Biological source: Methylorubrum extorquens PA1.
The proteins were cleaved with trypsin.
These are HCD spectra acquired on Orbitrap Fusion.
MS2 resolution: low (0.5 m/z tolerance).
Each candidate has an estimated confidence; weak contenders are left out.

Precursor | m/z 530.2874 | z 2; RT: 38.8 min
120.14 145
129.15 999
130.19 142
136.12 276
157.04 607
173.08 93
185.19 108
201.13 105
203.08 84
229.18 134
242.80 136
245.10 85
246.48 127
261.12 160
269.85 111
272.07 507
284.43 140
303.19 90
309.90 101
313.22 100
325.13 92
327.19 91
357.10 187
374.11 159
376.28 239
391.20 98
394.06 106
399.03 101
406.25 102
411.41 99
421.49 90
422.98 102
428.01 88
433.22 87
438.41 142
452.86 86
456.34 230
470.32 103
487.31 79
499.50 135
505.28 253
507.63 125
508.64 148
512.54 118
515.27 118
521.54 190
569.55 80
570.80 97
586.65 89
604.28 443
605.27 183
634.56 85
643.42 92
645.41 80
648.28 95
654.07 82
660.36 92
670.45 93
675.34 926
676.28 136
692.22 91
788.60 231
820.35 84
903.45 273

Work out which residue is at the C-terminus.
Lysine [K].

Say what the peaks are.
  376.28 y4
  505.28 y5 +E
  604.28 y6 +V
  675.34 y7 +A
  903.45 y9 +DL
  157.04 b2 +GV
  272.07 b3 +D
  487.31 y5-H2O
  129.15 a2
  357.10 a4
  521.54 parent-H2O++
  605.27 y6 iso1
  676.28 y7 iso1

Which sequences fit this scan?
GVDLAVEAGTK - very strong

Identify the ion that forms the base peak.
The annotation at m/z 129.15 is a2, which stands for the first 2 residues (GV), charge 1+, minus CO.